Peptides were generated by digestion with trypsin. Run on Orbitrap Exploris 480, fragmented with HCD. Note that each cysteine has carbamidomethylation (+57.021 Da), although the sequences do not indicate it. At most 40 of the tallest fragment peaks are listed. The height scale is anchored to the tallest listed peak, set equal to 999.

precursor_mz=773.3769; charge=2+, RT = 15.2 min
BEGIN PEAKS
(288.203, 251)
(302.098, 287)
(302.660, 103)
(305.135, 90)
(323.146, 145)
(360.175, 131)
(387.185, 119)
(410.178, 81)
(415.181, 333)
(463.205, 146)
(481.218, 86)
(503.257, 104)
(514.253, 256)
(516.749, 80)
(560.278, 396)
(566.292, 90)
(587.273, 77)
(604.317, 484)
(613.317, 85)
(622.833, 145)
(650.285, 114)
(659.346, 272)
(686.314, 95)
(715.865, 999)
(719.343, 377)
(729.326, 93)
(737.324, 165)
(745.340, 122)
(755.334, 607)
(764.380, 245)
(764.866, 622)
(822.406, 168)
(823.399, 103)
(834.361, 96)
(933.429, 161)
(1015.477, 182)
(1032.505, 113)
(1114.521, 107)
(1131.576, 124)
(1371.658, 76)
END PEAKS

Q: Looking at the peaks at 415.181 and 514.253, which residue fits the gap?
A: They sit 99.072 apart, and that matches valine (V) (residue mass 99.068).

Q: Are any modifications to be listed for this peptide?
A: Yes, as follows: deamidation on N1.

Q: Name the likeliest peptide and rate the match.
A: N(+0.98)GEIVVVDDSGRER, 99%

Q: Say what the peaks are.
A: 302.10 -> b3, 387.19 -> a4, 415.18 -> b4, 514.25 -> b5, 516.75 -> y9²⁺, 566.29 -> y10²⁺, 604.32 -> y5, 613.32 -> b6, 622.83 -> y11²⁺, 686.31 -> b13²⁺, 715.87 -> y13²⁺, 719.34 -> y6, 764.38 -> prec-H2O²⁺, 764.87 -> prec-NH3²⁺, 834.36 -> y7, 933.43 -> y8, 1015.48 -> y9-NH3, 1032.51 -> y9, 1131.58 -> y10

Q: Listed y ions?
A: y5, y6, y7, y8, y9, y10, y11 and y13.

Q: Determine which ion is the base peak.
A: Identity of m/z 715.865: y13²⁺ - the last 13 residues (GEIVVVDDSGRER), charge 2+.

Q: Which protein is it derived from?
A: DNA-directed RNA polymerase subunit beta' (rpoC, Q1D7U2), residues 970 to 983.